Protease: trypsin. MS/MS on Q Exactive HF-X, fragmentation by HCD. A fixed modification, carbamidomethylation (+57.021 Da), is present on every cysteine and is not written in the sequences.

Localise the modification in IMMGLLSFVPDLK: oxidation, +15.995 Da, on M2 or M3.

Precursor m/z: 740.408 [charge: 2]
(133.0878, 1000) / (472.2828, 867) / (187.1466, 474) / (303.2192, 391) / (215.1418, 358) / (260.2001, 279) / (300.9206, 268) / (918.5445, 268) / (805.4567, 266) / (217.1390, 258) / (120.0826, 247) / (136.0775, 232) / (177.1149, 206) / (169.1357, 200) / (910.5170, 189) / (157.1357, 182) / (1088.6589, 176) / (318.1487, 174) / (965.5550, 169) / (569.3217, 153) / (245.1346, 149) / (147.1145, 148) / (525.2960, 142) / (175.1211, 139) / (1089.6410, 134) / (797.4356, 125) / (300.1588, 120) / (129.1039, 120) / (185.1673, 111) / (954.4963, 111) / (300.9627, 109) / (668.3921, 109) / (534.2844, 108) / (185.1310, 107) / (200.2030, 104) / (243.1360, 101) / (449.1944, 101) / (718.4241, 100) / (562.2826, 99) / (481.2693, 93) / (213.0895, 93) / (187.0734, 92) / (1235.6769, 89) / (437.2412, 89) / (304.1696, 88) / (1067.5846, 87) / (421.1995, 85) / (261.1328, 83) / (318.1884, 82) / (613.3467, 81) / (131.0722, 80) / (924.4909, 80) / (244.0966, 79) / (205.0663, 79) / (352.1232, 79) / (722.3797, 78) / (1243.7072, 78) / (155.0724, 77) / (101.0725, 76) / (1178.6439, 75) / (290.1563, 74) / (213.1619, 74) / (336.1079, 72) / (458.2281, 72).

M3, not M2, is consistent with b2 at 245.1346 and y11 at 1235.6769. The peptide is IMM[Oxidation]GLLSFVPDLK, with the modification on M3.

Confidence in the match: firm
Fragment assignments:
147.1145: y1 +K
260.2001: y2 +L
472.2828: y4 +PD
718.4241: y6 +FV
805.4567: y7 +S
918.5445: y8 +L
1088.6589: y10 +GL
1235.6769: y11 +M[Oxidation]
245.1346: b2 +IM
449.1944: b4 +M[Oxidation]G
562.2826: b5 +L
129.1039: y1-H2O
217.1390: a2
421.1995: a4
534.2844: a5
336.1079: internal-MM[Oxidation]G
120.0826: F immonium